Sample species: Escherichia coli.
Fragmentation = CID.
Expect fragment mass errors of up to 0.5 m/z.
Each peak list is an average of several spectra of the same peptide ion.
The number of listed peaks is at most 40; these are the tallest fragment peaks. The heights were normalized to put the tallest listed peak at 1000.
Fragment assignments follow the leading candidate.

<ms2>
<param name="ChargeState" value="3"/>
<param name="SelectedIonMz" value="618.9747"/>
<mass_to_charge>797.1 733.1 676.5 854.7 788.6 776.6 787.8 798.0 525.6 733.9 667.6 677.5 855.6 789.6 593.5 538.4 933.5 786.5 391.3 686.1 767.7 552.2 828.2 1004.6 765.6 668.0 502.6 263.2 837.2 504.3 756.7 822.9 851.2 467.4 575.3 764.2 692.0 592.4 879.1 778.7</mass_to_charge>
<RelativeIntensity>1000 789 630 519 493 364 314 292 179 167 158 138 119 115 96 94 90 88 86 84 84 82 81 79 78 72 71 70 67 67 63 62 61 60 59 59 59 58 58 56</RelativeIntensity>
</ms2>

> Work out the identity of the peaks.
786.5 = y6; 933.5 = y7 +F; 467.4 = y7 2+; 1004.6 = y8 +A; 538.4 = y9 2+ +A; 676.5 = y11 2+ +EF; 733.1 = y12 2+ +I; 797.1 = y13 2+ +Q; 854.7 = y14 2+ +D; 263.2 = b2 +FD; 391.3 = b3 +Q; 504.3 = b4 +I; 667.6 = y11-H2O 2+

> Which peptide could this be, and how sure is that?
FDQIEFAAFEM(+15.99)HILK [very high]

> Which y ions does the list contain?
y6, y7, y8, y9, y11, y12, y13 and y14.

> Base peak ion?
The peak at m/z 797.1 belongs to y13 2+, i.e. the last 13 residues (QIEFAAFEMHILK), charge 2+.

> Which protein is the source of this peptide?
Mannonate dehydratase (uxuA, P24215), residues 128 to 142.

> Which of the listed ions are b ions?
b2, b3 and b4.